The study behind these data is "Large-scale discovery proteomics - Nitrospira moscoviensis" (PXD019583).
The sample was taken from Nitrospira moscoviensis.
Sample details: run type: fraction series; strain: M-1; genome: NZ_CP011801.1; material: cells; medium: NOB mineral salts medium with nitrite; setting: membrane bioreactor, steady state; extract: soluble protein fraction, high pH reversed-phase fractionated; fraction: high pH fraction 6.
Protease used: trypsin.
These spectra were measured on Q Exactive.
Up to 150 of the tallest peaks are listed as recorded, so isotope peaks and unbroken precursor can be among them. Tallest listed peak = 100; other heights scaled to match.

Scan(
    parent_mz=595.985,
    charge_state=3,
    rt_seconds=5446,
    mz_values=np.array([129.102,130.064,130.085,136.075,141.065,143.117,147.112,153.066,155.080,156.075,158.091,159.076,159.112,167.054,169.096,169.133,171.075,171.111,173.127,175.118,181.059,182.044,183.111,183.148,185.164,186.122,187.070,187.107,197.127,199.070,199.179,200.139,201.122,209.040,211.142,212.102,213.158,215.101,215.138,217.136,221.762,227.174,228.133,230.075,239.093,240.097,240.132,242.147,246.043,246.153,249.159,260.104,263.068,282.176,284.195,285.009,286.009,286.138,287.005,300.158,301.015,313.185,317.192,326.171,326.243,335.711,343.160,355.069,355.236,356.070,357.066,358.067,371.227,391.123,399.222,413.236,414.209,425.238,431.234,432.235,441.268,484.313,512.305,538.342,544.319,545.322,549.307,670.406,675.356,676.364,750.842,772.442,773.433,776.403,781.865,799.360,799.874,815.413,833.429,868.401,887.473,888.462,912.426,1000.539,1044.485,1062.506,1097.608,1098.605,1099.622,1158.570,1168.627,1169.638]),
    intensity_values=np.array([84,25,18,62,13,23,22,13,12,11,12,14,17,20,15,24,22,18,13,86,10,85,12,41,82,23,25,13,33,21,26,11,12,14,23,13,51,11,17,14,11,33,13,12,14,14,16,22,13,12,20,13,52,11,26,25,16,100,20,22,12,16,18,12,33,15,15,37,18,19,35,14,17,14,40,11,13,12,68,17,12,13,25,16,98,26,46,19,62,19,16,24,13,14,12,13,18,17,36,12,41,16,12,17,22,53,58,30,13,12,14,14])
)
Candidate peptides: {"ADVLLVLGGDGTMLNAAR": "secure"}
Modified residues: none
Elemental formula: C76H132N22O25S
Theoretical neutral mass: 1784.9455 Da
Backbone bonds with an ion: 12 of 17
Observed mass: 1784.933 Da
Peaks accounted for: 175.118 y1 +R | 246.153 y2 +A | 317.192 y3 +A | 431.234 y4 +N | 544.319 y5 +L | 675.356 y6 +M | 776.403 y7 +T | 833.429 y8 +G | 187.070 b2 +AD | 286.138 b3 +V | 399.222 b4 +L | 512.305 b5 +L | 158.091 y1-NH3 | 414.209 y4-NH3 | 815.413 y8-H2O | 1044.485 y11-H2O | 159.076 a2 | 371.227 a4 | 484.313 a5 | 228.133 internal-LGG | 230.075 internal-GGD | 326.243 internal-VLL | 343.160 internal-LGGD | 441.268 internal-DVLL | 432.235 y4 M+1 | 545.322 y5 M+1 | 676.364 y6 M+1